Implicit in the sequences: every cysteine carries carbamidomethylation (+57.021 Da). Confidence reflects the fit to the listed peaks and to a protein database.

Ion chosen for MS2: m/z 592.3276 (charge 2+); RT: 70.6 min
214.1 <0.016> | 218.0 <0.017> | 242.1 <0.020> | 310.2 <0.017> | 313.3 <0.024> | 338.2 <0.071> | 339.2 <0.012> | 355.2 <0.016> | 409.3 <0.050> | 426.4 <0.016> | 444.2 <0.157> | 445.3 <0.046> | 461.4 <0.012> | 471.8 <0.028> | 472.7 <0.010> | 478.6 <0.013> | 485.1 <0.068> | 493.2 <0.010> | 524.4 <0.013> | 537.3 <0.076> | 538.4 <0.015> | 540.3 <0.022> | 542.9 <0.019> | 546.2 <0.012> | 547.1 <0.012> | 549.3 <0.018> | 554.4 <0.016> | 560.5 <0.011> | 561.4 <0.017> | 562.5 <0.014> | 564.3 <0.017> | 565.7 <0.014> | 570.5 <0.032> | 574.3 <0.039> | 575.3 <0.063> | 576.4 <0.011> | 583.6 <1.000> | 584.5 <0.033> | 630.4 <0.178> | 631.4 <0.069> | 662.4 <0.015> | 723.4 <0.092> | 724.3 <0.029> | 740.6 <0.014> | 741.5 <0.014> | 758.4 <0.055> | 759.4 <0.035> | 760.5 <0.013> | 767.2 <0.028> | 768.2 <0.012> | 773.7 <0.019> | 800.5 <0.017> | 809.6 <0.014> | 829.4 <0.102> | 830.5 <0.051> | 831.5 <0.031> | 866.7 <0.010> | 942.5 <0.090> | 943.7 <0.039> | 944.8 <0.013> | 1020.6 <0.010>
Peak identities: y4 444.2, y5 630.4, y6 758.4, y7 829.4, y8 942.5, y8++ 471.8, b2 242.1, b3-NH3 338.2, b4-NH3 409.3, b5-NH3 537.3, b6-NH3 723.4, prec-H2O++ 583.6, y4 isotope 445.3, b5-NH3 isotope 538.4, y5 isotope 631.4, b6-NH3 isotope 724.3, y7 isotope 830.5, y8 isotope 943.7
Matches:
- QIIAQWPEAK: confident, 99%
Mods: none
Calculated monoisotopic mass: 1182.6397 Da
Precursor error: +0.8 ppm
Intensity explained: 72%
Bonds covered: 5 of 9
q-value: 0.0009
Protein: NarL family two-component system response regulator LiaR (HNR31_001162, A0A7V9Z5E7)
Residues: 68-77
Observed mass: 1182.641 Da
Residues whose order the peaks leave open: Q1-I2, P7-K10

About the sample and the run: Source species: Thermaerobacillus caldiproteolyticus. Secreted proteases of a thermophilic deep-sea hydrothermal vent bacterium were surveyed to understand its role in organic nitrogen degradation. The strain was grown in casein medium and the culture supernatant proteome was analysed in a single run. Culture supernatant after 12 h at 55°C in casein medium; proteins precipitated with TCA/acetone, denatured in guanidine-HCl, reduced, alkylated, trypsin digested, ZipTip C18 desalted; LC-MS/MS on LTQ Orbitrap Elite. Sample conditions: strain: 1A02591; material: culture supernatant (secretome); medium: casein medium (0.3% casein, 0.2% yeast extract, artificial seawater, pH 7.5); time: 12 h growth at 55°C; extract: TCA/acetone precipitated proteins, trypsin digest; genome: JAEILW000000000. Peptides were produced with trypsin as the protease. These are CID spectra acquired on LTQ Orbitrap Elite. Fragment masses are of low resolution, good to about 0.5 m/z.